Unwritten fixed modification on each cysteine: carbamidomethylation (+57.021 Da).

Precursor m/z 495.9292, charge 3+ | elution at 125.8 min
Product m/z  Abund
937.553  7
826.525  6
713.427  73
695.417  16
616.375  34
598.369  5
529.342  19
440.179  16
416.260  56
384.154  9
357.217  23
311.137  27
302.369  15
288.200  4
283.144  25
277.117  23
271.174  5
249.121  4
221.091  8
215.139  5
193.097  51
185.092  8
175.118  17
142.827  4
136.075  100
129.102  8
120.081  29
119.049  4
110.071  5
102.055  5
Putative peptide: GYYFEIPSIGAIR [99%]
PTMs: none; Theoretical neutral mass: 1484.7664 Da; Precursor error: -0.4 ppm; Matched intensity: 91%; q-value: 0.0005; Order not shown by the fragments: G1-Y2, F4-I6, G10-A11
Interpreted peaks: 175.118 is y1+; 288.200 is y2+; 416.260 is y4+; 529.342 is y5+; 616.375 is y6+; 713.427 is y7+; 357.217 is y7++; 221.091 is b2+; 384.154 is b3+; 271.174 is y2-NH3+; 598.369 is y6-H2O+; 695.417 is y7-H2O+; 193.097 is a2+; 185.092 is int(PS); 249.121 is int(FE-CO); 277.117 is int(FE); 283.144 is int(YF-CO); 311.137 is int(YF); 440.179 is int(YFE); 102.055 is imm(E); 120.081 is imm(F); 136.075 is imm(Y)

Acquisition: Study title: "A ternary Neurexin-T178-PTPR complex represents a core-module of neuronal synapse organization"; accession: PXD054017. The study's record names Mus musculus and Rattus norvegicus. Sample conditions: material: brain membrane fraction; treatment: none (input membranes); method: Q Exactive HF-X, HCD top25. Enzymatic digestion was performed using trypsin. Precursor fragmentation: HCD.